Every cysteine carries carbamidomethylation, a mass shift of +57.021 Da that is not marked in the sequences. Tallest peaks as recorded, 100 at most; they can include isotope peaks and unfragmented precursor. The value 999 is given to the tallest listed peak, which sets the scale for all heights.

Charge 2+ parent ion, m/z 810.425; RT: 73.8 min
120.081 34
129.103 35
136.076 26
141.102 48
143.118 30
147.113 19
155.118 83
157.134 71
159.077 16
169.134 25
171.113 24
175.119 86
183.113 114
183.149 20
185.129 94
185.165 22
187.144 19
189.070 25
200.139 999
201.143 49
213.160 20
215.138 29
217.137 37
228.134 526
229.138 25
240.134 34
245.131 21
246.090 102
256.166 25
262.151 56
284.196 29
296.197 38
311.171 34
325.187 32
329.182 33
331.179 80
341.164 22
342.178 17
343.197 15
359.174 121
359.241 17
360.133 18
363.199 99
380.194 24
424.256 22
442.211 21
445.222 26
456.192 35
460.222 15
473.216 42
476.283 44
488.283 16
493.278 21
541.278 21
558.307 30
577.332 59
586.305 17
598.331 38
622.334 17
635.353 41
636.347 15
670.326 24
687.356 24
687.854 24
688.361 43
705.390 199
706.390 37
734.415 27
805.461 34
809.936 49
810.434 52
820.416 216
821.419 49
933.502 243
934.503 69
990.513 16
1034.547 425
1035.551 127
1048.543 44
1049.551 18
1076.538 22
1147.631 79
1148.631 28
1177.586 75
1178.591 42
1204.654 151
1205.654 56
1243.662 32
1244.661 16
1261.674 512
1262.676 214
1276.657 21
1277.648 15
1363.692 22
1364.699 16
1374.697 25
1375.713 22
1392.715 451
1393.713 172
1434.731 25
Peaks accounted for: GL-CO internal at 143.118, GL internal at 171.113, y1 at 175.119, LT-CO internal at 187.144, MG internal at 189.070, a2 at 200.139, a2+i at 201.143, LT internal at 215.138, IM-CO internal at 217.137, b2 at 228.134, b2+i at 229.138, IM internal at 245.131, MGG internal at 246.090, y2 at 262.151, GGLT internal at 329.182, a3 at 331.179, b3-H2O at 341.164, b3 at 359.174, y3 at 363.199, a5 at 445.222, b5-NH3 at 456.192, b5 at 473.216, y4 at 476.283, a6 at 558.307, y5 at 577.332, b6 at 586.305, y12-H2O²⁺ at 622.334, b7-NH3 at 670.326, b7 at 687.356, y13-H2O²⁺ at 687.854, y6-NH3 at 688.361, y6 at 705.390, y6+i at 706.390, y7 at 820.416, y7+i at 821.419, y8 at 933.502, y8+i at 934.503, y9 at 1034.547, y9+i at 1035.551, y10 at 1147.631, y10+i at 1148.631, y11 at 1204.654, y11+i at 1205.654, y12-H2O at 1243.662, y12-H2O+i at 1244.661, y12 at 1261.674, y12+i at 1262.676, y13-H2O at 1374.697, y13 at 1392.715, y13+i at 1393.713
Possible sequences: {"NIMGGLTLDQTLTSR": "99%"}
Monoisotopic mass: 1618.8349 Da
Share of listed intensity explained: 78%
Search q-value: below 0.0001
From protein: Protein QmcA (MXAN_3984, Q1D5A9)
Residues: 133-147
Order not shown by the fragments: N1-I2
Another precursor seems to contribute: AIASVEDQAVFEAIR (2+), giving b2 at 185.129, b3 at 256.166, b4 at 343.197, y3 at 359.241, y4 at 488.283, y5 at 635.353, y6 at 734.415, y7 at 805.461, y9 at 1048.543, y10 at 1177.586, y11 at 1276.657, y12 at 1363.692, y13 at 1434.731

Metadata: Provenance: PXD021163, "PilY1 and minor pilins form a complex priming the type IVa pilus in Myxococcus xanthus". Source organism: Myxococcus xanthus DK 1622. Experimental condition: strain: DK1622 derivative. Proteins were subjected to digestion with trypsin. For these measurements the instrument was Q Exactive.